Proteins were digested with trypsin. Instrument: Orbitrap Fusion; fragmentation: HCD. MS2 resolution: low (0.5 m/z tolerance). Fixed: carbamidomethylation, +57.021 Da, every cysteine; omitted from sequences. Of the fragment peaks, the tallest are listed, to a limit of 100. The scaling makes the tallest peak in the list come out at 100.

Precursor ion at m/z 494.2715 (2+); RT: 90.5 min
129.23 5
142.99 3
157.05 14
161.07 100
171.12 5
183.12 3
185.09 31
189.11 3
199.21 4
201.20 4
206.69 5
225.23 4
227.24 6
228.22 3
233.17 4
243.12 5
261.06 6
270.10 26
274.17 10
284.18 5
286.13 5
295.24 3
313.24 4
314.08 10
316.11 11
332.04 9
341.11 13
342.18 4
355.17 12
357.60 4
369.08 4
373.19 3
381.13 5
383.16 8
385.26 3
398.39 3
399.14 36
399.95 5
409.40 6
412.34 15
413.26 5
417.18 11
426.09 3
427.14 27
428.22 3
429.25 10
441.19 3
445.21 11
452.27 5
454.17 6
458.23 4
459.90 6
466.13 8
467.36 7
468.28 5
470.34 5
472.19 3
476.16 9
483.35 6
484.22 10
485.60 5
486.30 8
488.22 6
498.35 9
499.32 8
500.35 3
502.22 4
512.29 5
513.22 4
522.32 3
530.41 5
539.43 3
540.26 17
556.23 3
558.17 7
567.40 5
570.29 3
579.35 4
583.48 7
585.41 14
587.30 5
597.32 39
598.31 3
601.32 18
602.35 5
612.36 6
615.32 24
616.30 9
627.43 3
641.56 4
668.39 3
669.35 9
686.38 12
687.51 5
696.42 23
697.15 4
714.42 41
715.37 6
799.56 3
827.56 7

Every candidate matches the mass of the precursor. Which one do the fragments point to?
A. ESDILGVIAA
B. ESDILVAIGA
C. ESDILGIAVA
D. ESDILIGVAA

A

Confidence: 99%
Fragment matches: y(2) 161.07, a(2) 189.11, y(3) 274.17, b(3)-H2O 314.08, b(3) 332.04, y(4)-H2O 355.17, y(4) 373.19, a(4) 417.18, b(4)-H2O 427.14, b(4)-H2O M+1 428.22, b(4) 445.21, b(5)-H2O 540.26, b(6)-H2O 597.32, b(6)-H2O M+1 598.31, b(6) 615.32, b(6) M+1 616.30, a(7) 686.38, b(7)-H2O 696.42, b(7) 714.42, b(7) M+1 715.37